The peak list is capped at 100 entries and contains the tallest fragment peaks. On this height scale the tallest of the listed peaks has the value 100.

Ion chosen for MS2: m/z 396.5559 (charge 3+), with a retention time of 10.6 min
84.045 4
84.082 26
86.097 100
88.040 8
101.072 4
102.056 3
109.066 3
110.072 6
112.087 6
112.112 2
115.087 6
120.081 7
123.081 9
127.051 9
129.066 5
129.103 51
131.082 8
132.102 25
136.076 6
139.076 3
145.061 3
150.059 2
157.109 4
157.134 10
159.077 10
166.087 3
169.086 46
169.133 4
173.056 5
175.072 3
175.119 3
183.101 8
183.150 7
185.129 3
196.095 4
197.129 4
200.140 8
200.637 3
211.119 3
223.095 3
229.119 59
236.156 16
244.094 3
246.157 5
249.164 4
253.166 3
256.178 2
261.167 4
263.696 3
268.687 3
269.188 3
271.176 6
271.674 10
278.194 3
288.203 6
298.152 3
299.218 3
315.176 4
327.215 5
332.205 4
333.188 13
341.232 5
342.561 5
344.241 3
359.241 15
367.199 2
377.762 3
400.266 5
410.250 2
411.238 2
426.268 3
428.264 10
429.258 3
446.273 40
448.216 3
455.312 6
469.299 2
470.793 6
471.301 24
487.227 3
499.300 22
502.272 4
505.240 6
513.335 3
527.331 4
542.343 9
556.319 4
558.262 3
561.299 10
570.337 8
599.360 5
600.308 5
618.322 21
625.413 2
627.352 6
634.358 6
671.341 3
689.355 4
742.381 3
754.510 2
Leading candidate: ALRSAAGDSARL
Confidence in the match: confident
Modifications: none | Formula: C48H86N18O17 | Error: +3.4 ppm | Bonds covered: 10 of 11 | Species: Nitrospira moscoviensis | Peptide ends: one end was not made by the enzyme
Ion assignments: {"immonium L/I": 86.097, "immonium D": 88.040, "immonium R-NH3": 112.087, "y1": 132.102, "a2": 157.134, "b2": 185.129, "int AGD": 244.094, "y2-NH3": 271.176, "y2": 288.203, "int RSA": 315.176, "b3": 341.232, "y3": 359.241, "a4": 400.266, "b4-H2O": 410.250, "b4-NH3": 411.238, "b4": 428.264, "y4": 446.273, "a5": 471.301, "b5": 499.300, "y10++": 502.272, "a6": 542.343, "y5": 561.299, "b6": 570.337, "a7": 599.360, "y6-H2O": 600.308, "y6": 618.322, "b7": 627.352, "y7-H2O": 671.341, "y7": 689.355, "b8": 742.381}

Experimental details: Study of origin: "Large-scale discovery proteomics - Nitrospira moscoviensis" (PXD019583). The sample under study is from Nitrospira moscoviensis. Sample conditions: strain: M-1; genome: NZ_CP011801.1; material: cells; medium: NOB mineral salts medium with nitrite; setting: membrane bioreactor, steady state; extract: membrane protein fraction (DDM solubilised). The peptides come from proteins digested with chymotrypsin. Spectrometer: Q Exactive.